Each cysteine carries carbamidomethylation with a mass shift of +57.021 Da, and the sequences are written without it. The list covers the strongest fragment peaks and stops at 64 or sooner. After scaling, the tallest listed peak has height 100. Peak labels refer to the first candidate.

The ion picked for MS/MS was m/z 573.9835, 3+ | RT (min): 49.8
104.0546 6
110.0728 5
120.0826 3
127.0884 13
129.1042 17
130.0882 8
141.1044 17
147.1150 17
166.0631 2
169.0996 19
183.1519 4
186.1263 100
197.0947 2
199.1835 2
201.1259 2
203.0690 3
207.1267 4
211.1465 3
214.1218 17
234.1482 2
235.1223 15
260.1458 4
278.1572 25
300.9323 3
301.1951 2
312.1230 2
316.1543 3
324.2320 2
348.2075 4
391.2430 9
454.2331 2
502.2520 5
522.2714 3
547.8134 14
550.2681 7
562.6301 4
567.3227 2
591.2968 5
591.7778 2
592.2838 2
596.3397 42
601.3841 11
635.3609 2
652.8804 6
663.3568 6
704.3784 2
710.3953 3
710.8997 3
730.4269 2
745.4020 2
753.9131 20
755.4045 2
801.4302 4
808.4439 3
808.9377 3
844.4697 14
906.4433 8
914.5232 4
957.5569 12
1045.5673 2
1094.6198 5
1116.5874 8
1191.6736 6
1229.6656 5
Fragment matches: 104.0546 imm. M | 110.0728 imm. H | 129.1042 y1-H2O | 130.0882 y1-NH3 | 147.1150 y1 | 183.1519 internal-LP-CO | 186.1263 a2 | 197.0947 b2-NH3 | 203.0690 internal-SD | 207.1267 internal-PH-CO | 211.1465 internal-LP | 214.1218 b2 | 235.1223 internal-PH | 260.1458 y2-H2O | 278.1572 y2 | 301.1951 y5^2 | 316.1543 internal-SDL | 324.2320 internal-PII | 348.2075 internal-LPH | 391.2430 y3 | 454.2331 internal-INEP | 547.8134 y9^2 | 591.2968 internal-PHINE | 596.3397 y10^2 | 601.3841 y5 | 652.8804 y11^2 | 710.3953 y12^2 | 710.8997 y12^2 13C | 730.4269 y6 | 745.4020 y13-NH3^2 | 753.9131 y13^2 | 844.4697 y7 | 957.5569 y8 | 1094.6198 y9 | 1191.6736 y10
Peptide candidates:
1. NVSDLPHINEPIIMK - 99%
Mods: none
Precursor error: +15.2 ppm
Explained intensity: 74%
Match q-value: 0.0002
Taxon: Carnobacterium divergens
Order not fixed by the main ion series: N1-V2, P11-I12

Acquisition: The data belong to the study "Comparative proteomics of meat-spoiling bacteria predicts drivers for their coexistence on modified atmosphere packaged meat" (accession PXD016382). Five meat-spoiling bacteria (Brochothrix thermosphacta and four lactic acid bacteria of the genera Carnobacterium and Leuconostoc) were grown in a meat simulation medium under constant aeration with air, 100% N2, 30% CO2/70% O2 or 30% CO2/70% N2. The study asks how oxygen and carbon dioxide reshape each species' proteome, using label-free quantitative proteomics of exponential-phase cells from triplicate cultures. Sample conditions: material: bacterial cells; medium: meat simulation medium; time: exponential growth phase. The peptides result from digestion with trypsin. For these measurements the instrument was Q Exactive HF-X and fragmentation was done by HCD.